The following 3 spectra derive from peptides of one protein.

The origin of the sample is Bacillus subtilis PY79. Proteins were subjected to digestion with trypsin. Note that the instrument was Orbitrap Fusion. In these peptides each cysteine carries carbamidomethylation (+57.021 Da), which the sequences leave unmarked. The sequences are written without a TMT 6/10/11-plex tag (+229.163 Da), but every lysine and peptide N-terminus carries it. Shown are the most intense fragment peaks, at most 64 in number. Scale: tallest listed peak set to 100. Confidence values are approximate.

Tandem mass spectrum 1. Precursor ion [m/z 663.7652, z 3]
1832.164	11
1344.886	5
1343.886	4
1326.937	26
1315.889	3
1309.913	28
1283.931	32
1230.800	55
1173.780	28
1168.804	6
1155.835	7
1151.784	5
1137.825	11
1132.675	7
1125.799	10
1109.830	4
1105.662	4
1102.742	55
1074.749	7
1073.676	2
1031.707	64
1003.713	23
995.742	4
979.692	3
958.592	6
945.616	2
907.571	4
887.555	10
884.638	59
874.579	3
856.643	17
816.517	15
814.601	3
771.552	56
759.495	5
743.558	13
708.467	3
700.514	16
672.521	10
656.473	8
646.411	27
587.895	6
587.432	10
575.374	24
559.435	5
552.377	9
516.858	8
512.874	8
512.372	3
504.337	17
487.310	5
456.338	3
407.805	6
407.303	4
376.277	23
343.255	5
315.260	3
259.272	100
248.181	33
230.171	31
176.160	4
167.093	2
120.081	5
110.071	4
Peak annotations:
376.28: y1 +K
504.34: y2 +Q
575.37: y3 +A
646.41: y4 +A
759.50: y5 +L
816.52: y6 +G
887.56: y7 +A
958.59: y8 +A
1105.66: y9 +F
587.43: b1 +K
700.51: b2 +I
771.55: b3 +A
884.64: b4 +L
1031.71: b5 +F
1102.74: b6 +A
1173.78: b7 +A
1230.80: b8 +G
1343.89: b9 +L
487.31: y2-NH3
559.44: a1
672.52: a2
743.56: a3
856.64: a4
1003.71: a5
1074.75: a6
1315.89: a9
120.08: immonium F
230.17: whole tag
1344.89: b9 iso1
Putative peptide: KIALFAAGLAAQK (99%)

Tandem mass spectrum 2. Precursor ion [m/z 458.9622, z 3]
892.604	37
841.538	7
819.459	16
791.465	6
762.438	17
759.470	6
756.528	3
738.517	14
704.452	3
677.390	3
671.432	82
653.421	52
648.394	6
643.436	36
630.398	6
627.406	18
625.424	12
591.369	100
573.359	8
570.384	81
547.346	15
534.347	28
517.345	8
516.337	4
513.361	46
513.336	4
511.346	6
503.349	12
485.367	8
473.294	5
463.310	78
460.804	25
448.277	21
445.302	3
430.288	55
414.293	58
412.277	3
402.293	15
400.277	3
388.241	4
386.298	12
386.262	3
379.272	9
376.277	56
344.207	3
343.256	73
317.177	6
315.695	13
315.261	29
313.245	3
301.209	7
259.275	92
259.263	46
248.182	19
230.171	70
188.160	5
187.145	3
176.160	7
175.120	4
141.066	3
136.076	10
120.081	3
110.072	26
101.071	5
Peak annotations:
376.28: y1 +K
463.31: y2 +S
534.35: y3 +A
591.37: y4 +G
704.45: y5 +I
343.26: b1 +L
414.29: b2 +A
513.36: b3 +V
570.38: b4 +G
671.43: b5 +T
841.54: b7 +IG
445.30: y2-H2O
516.34: y3-H2O
573.36: y4-H2O
653.42: b5-H2O
315.26: a1
386.30: a2
485.37: a3
643.44: a5
230.17: whole tag
Putative peptide: LAVGTIGASK (99%)

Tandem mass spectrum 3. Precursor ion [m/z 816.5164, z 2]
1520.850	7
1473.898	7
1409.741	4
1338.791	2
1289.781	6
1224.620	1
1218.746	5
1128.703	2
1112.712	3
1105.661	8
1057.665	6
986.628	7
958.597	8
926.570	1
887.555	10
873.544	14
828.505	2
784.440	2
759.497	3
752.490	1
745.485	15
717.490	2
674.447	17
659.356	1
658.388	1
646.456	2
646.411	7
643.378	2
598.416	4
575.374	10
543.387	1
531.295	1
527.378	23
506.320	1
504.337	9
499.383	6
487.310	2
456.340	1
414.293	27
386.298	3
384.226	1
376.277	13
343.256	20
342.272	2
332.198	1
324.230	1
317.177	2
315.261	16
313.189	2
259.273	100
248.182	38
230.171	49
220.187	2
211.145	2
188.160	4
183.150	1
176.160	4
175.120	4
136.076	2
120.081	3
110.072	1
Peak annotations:
376.28: y1 +K
504.34: y2 +Q
575.37: y3 +A
646.41: y4 +A
759.50: y5 +L
887.56: y7 +AG
958.60: y8 +A
1105.66: y9 +F
1218.75: y10 +L
1289.78: y11 +A
343.26: b1 +I
414.29: b2 +A
527.38: b3 +L
674.45: b4 +F
745.49: b5 +A
873.54: b7 +AG
986.63: b8 +L
1057.67: b9 +A
1128.70: b10 +A
487.31: y2-NH3
315.26: a1
386.30: a2
499.38: a3
646.46: a4
717.49: a5
313.19: AAGL internal
332.20: ALF internal
384.23: LAAQ internal
120.08: immonium F
230.17: whole tag
Putative peptide: IALFAAGLAAQK (99%)

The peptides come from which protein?
Probable acyl-CoA dehydrogenase (fadE, O32176).

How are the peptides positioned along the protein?
LAVGTIGASK (269-278), KIALFAAGLAAQK (466-478), IALFAAGLAAQK (467-478).

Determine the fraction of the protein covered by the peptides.
The covered part amounts to 23 of 594 residues (4%).